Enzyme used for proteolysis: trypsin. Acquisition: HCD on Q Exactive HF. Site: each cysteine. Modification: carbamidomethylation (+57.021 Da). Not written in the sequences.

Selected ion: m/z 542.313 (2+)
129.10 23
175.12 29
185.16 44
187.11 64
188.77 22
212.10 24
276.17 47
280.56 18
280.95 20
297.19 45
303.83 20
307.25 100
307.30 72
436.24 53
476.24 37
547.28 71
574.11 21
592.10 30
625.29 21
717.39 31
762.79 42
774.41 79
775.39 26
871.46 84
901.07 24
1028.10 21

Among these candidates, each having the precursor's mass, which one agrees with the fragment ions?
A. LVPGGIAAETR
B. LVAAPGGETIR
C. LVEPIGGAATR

LVPGGIAAETR, choice A.

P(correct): 99%
Fragment matches: y1 (175.12), a2 (185.16), internal-PGG (212.10), y2 (276.17), y9++ (436.24), y4 (476.24), y5 (547.28), y7 (717.39), y8 (774.41), y9 (871.46)